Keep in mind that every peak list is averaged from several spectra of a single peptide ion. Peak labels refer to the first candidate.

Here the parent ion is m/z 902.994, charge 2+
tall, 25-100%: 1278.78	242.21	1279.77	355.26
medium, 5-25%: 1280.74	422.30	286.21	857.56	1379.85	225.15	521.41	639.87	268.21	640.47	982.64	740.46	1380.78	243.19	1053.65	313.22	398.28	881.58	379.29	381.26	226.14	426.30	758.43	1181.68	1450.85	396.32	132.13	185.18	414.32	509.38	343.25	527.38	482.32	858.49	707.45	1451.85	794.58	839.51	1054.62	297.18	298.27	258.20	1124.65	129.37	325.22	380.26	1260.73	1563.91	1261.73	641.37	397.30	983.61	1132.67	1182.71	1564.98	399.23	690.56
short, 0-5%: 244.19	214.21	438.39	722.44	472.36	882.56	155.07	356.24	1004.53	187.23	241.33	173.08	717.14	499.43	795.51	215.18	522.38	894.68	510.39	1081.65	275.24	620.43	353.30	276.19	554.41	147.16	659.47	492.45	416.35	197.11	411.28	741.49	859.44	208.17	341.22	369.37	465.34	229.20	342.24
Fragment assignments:
* 147.16 = y(1)
* 275.24 = y(2)
* 422.30 = y(3)
* 521.41 = y(4)
* 620.43 = y(5)
* 707.45 = y(6)
* 794.58 = y(7)
* 881.58 = y(8)
* 982.64 = y(9)
* 1053.65 = y(10)
* 1124.65 = y(11)
* 1181.68 = y(12)
* 1278.78 = y(13)
* 639.87 = y(13)^2
* 1379.85 = y(14)
* 1450.85 = y(15)
* 1563.91 = y(16)
* 242.21 = b(2)
* 355.26 = b(3)
* 426.30 = b(4)
* 527.38 = b(5)
* 258.20 = y(2)-17
* 1260.73 = y(13)-18
* 225.15 = b(2)-17
* 509.38 = b(5)-18
* 1081.65 = b(12)-17
* 214.21 = a(2)
* 398.28 = a(4)
* 499.43 = a(5)
* 356.24 = b(3) 13C
* 522.38 = y(4) 13C
* 795.51 = y(7) 13C
* 882.56 = y(8) 13C
* 1054.62 = y(10) 13C
* 1182.71 = y(12) 13C
* 1279.77 = y(13) 13C
* 1380.78 = y(14) 13C
* 1451.85 = y(15) 13C
* 1564.98 = y(16) 13C
Top candidate: LQLATPGAATSSSVVFQK (0.99)
Mods: none | Calculated monoisotopic mass: 1803.9731 Da | Backbone bonds with an ion: 16 of 17 | Order not shown by the fragments: L1-Q2

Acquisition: Organism(s): Zea mays. Ions fragmented via HCD. Fragment tolerance: 0.5 m/z.